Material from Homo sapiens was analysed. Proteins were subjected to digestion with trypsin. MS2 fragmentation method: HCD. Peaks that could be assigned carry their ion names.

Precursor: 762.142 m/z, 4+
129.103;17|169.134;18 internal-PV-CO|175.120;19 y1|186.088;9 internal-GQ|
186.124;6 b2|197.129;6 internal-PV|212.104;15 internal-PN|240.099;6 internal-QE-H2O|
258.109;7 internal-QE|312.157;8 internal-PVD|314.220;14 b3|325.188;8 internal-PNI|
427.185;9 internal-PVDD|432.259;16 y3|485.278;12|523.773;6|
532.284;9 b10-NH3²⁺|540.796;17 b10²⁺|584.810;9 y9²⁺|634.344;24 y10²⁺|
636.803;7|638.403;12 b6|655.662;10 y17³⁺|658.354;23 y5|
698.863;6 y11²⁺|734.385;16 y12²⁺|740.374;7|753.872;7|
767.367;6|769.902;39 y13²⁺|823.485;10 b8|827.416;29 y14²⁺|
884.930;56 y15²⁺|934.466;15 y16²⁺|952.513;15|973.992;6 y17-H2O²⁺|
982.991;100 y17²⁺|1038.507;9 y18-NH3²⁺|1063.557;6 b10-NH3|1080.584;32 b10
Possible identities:
  KGKPNIGQEQPVDDAAEVPQREPEKER with an M+1 precursor (probable, 90%)
Formula: C128H210N40O46
Theoretical neutral mass: 3043.5323 Da
Share of listed intensity explained: 88%
From protein: Protein OS-9 (OS9, Q13438)
Position in protein: 378-404
Species: Homo sapiens
Neutral mass: 3044.539 Da (M+1 peak)
Residues the ladder does not order: K1-G2, P4-I6, G7-Q8, E9-Q10, P19-E22, P23-E24, K25-E26